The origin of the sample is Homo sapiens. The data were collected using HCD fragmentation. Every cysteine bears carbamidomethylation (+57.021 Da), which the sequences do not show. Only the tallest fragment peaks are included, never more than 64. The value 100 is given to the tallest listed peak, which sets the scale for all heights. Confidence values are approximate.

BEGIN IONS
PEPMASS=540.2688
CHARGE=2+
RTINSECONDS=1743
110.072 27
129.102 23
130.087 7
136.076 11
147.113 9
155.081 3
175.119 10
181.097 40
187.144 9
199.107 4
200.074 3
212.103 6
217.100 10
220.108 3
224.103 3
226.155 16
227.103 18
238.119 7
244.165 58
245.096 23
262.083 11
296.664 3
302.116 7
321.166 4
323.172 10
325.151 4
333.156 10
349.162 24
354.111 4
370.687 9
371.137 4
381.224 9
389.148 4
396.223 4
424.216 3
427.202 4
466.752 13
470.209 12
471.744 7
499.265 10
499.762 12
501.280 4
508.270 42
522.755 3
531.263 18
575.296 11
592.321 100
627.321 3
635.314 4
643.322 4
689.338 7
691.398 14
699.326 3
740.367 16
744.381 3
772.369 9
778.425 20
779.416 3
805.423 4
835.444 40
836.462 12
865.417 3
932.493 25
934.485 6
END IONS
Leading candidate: M(ox)PGSVPNHPK (0.99)
Modified residues: oxidation on M1
Chemical formula: C46H74N14O14S
Calculated mass: 1078.5230 Da
Source protein: Beta-1,3-galactosyl-O-glycosyl-glycoprotein beta-1,6-N-acetylglucosaminyltransferase 3 (GCNT3, O95395)
Position in protein: 342-351
Observed mass: 1078.523 Da
Ions assigned: 592.32: y(5); 244.17: y(2); 508.27: precursor-CH4SO 2+; 181.10: b(2)-CH4SO; 835.44: y(8); 110.07: imm H; 932.49: y(9); 349.16: internal-PNH; 245.10: b(2); 129.10: y(1)-H2O; 778.43: y(7); 531.26: precursor-H2O 2+; 226.16: y(2)-H2O; 691.40: y(6); 466.75: y(9) 2+; 470.21: b(5)-H2O; 575.30: y(5)-NH3; 217.10: a(2); 147.11: y(1); 381.22: y(3); 238.12: b(3)-CH4SO; 130.09: y(1)-NH3; 302.12: b(3); 212.10: internal-PN; 635.31: b(7)-CH4SO; 325.15: b(4)-CH4SO; 389.15: b(4); 371.14: b(4)-H2O; 155.08: internal-PG; 296.66: y(5) 2+; 424.22: b(5)-CH4SO